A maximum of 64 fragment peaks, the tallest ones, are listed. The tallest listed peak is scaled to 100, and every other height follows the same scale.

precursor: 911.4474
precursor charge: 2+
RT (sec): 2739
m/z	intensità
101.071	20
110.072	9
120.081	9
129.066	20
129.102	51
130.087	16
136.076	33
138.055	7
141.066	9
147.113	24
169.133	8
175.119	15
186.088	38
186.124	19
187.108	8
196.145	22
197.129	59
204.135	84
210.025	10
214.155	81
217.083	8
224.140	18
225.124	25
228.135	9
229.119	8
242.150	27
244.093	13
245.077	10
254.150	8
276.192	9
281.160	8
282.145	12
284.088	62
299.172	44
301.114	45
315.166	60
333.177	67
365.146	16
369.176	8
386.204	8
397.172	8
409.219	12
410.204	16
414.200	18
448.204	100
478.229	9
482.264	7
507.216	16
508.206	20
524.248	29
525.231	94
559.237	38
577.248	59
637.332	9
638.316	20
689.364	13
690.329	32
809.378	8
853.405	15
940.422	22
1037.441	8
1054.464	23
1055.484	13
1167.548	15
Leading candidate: QLGQDLLNSYIEN(deam)EGK
Estimated probability: 99%
Formula: C78H124N20O30
Calculated monoisotopic mass: 1820.8792 Da
Mass error: +0.6 ppm
Explained intensity: 77%
Cleavages seen: 11 of 15
Neutral mass: 1820.880 Da
Stretches of unproven order: Q1-L2, Q4-L6, S9-Y10
Explained peaks:
mz,ion
101.071,a1+
129.102,y1-H2O+
130.087,y1-NH3+
136.076,Imm-Y
147.113,y1+
186.088,GQ internal
186.124,y2-H2O+
187.108,y2-NH3+
204.135,y2+
214.155,a2+
217.083,EN(deam)-CO internal
224.140,b2-H2O+
225.124,b2-NH3+
228.135,LN internal
229.119,DL internal
242.150,b2+
244.093,QD internal
245.077,EN(deam) internal
281.160,b3-H2O+
282.145,b3-NH3+
299.172,b3+
301.114,GQD internal
315.166,y3-H2O+
333.177,y3+
365.146,NSY internal
409.219,b4-H2O+
410.204,b4-NH3+
414.200,LGQD internal
448.204,y4+
478.229,LNSY internal
524.248,b5-H2O+
525.231,b5-NH3+
559.237,y5-H2O+
577.248,y5+
637.332,b6-H2O+
638.316,b6-NH3+
690.329,y6+
940.422,y8+
1037.441,y9-NH3+
1054.464,y9+
1167.548,y10+

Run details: Species: Homo sapiens. Conditions of this sample: material: ejaculated spermatozoa. Peptides were generated by digestion with trypsin. Ions fragmented via HCD.